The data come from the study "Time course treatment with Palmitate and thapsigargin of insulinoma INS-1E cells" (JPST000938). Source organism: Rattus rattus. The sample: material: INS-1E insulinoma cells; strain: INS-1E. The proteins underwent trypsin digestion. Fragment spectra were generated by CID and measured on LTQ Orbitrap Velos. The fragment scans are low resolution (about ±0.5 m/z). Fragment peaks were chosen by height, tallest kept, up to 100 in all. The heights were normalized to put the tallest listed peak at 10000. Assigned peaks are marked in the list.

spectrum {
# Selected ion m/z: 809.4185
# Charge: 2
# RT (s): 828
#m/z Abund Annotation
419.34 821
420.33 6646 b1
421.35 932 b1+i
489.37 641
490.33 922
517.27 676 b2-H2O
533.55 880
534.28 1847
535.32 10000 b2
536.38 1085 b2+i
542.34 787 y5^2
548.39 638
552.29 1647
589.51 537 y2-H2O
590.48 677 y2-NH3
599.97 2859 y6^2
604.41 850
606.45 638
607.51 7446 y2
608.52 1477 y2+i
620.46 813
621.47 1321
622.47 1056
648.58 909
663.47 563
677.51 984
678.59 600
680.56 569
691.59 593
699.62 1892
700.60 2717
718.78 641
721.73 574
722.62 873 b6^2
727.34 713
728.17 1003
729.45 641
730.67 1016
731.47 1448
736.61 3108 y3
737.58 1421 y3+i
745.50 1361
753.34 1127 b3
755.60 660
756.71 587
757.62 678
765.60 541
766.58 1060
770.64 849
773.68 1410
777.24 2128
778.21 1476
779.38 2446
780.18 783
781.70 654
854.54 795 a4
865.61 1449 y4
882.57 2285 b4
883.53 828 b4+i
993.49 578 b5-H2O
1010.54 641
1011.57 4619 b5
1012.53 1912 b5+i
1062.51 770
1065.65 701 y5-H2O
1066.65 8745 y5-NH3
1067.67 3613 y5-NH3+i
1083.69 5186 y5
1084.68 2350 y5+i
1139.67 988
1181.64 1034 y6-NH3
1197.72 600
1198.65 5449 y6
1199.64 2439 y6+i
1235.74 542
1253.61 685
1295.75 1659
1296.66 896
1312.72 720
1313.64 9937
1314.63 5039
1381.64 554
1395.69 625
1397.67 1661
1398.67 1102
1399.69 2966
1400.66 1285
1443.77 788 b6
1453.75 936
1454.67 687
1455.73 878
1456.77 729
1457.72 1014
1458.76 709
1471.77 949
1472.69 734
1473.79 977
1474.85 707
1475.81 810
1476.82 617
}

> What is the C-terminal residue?
Arginine (R)

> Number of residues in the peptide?
Residues: 7.

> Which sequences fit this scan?
[+304.2054]-DDW[+31.9898]EEK[+304.2054]R (high, 90%)

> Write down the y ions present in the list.
y2, y3, y4, y5 and y6.

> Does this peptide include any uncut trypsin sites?
Cleavage did not occur after K6; the total is 1.

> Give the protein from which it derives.
Matrin-3 (Matr3, P43244, Rattus norvegicus), residues 176 to 182 (shared; other genes: 1).